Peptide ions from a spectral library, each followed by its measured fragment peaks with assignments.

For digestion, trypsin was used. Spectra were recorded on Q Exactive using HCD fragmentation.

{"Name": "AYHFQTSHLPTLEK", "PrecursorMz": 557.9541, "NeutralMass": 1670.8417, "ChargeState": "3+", "x": [110.072, 119.049, 120.081, 129.103, 130.087, 136.076, 147.113, 157.134, 159.092, 167.093, 170.060, 173.129, 175.119, 185.165, 199.182, 200.139, 201.123, 207.113, 228.135, 249.160, 258.146, 276.156, 277.155, 285.137, 294.178, 305.129, 312.191, 322.154, 354.157, 355.673, 369.671, 372.166, 407.751, 421.258, 441.234, 451.233, 472.723, 477.715, 479.921, 486.722, 490.288, 523.263, 587.341, 601.276, 605.378, 624.273, 629.398, 633.308, 636.345, 650.850, 700.427, 719.380, 738.346, 741.432, 765.387, 817.363, 829.516, 830.501, 835.371, 837.440, 888.477, 928.450, 929.442, 972.432], "I": [1000, 227, 398, 269, 286, 448, 420, 130, 197, 82, 88, 245, 166, 126, 129, 129, 98, 265, 92, 110, 152, 108, 96, 137, 118, 89, 83, 91, 103, 92, 111, 195, 492, 202, 116, 104, 196, 92, 177, 233, 88, 110, 667, 125, 251, 81, 108, 126, 102, 173, 142, 140, 146, 129, 268, 90, 220, 110, 124, 129, 124, 107, 84, 84], "label": ["immonium H", "", "immonium F", "y1-H2O", "y1-NH3", "immonium Y", "y1", "", "", "", "", "", "", "", "", "", "", "a2", "", "", "y2-H2O", "y2", "", "int HF", "y5++", "", "int LPT", "", "b3-H2O", "", "", "b3", "", "", "int PTLE", "", "", "b8-H2O++", "y12+++", "b8++", "y4", "", "y5", "", "", "", "", "b11-H2O++", "", "y11++", "y6", "y12++", "", "", "", "b7-H2O", "", "", "b7", "", "", "", "", "b8"]}
P(correct): 99%

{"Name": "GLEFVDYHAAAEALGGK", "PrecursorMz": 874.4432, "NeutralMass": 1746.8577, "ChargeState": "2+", "x": [101.071, 110.072, 120.081, 129.103, 130.086, 133.043, 136.076, 143.118, 147.113, 159.091, 171.113, 175.119, 185.165, 204.134, 213.160, 218.059, 230.115, 246.181, 261.156, 267.150, 295.144, 300.156, 301.512, 347.102, 352.165, 361.209, 365.129, 369.190, 403.164, 419.232, 445.278, 447.225, 484.200, 494.170, 508.278, 512.195, 636.337, 651.327, 716.397, 724.863, 728.350, 737.385, 787.430, 789.382, 789.881, 848.417, 865.434, 924.495, 936.484, 961.440, 993.502, 1087.557, 1101.464, 1106.589, 1202.590, 1235.631, 1264.528, 1301.664, 1302.638, 1374.622, 1448.720, 1452.682, 1487.720, 1537.646], "I": [66, 173, 1000, 275, 176, 138, 162, 231, 375, 65, 338, 116, 177, 139, 65, 179, 105, 257, 398, 699, 295, 335, 64, 243, 200, 146, 121, 62, 97, 105, 139, 196, 64, 110, 203, 63, 169, 99, 196, 207, 121, 264, 301, 63, 113, 156, 310, 304, 216, 112, 913, 239, 106, 458, 422, 232, 194, 197, 113, 116, 96, 352, 111, 198], "label": ["", "immonium H", "immonium F", "y1-H2O", "y1-NH3", "", "immonium Y", "a2", "y1", "", "b2", "", "", "y2", "", "", "", "", "y3", "", "", "b3", "", "", "", "", "", "", "", "a4", "y5", "b4", "", "", "", "", "", "y13++", "y8", "y14++", "", "", "y9", "y15++", "y15++ isotope", "", "p-H2O++", "y10", "", "b8", "", "y11", "", "", "y12", "", "", "y13", "", "b13", "y14", "", "b14", ""]}
P(correct): 90%